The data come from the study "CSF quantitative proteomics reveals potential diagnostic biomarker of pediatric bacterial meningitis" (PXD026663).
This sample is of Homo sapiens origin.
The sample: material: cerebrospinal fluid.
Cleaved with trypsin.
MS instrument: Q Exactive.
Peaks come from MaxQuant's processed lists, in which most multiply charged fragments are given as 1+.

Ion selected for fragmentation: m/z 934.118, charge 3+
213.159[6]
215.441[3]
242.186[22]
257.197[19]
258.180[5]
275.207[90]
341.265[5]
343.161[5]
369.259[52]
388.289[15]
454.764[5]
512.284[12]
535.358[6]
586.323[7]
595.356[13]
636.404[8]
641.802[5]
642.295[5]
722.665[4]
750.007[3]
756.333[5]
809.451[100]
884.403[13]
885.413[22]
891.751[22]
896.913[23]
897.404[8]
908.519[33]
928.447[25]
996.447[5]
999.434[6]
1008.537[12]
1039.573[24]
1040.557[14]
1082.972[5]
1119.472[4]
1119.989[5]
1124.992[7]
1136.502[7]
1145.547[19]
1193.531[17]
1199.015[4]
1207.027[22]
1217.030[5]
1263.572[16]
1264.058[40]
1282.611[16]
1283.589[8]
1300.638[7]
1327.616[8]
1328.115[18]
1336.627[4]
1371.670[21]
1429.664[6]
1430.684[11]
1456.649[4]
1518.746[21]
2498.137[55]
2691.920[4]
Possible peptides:
1. LVRPEVDVMC[Carbamidomethyl]TAFHDNEETFLKK + a sodium ion in place of a proton (+21.982 Da) (site open), probability 0.90
Peak labels: 213.159 -> b(2)+, 242.186 -> int. LK, 257.197 -> y(2)-H2O+, 258.180 -> y(2)-NH3+, 275.207 -> y(2)+, 341.265 -> a(3)+, 369.259 -> b(3)+, 388.289 -> y(3)+, 454.764 -> b(8)++, 535.358 -> y(4)+, 595.356 -> b(5)+, 636.404 -> y(5)+, 641.802 -> y(10)++, 809.451 -> b(7)+, 896.913 -> b(15)++, 908.519 -> b(8)+, 928.447 -> parent-NH3+++, 996.447 -> y(16)++, 1008.537 -> y(8)+, 1039.573 -> b(9)+, 1082.972 -> b(18)++, 1124.992 -> b(19)-NH3++, 1145.547 -> y(9)+, 1207.027 -> b(20)++, 1263.572 -> b(21)++, 1282.611 -> y(10)+, 1283.589 -> b(11)-NH3+, 1300.638 -> b(11)+, 1327.616 -> b(22)++, 1328.115 -> b(22)++ iso1, 1371.670 -> b(12)+, 1429.664 -> y(11)+, 1518.746 -> b(13)+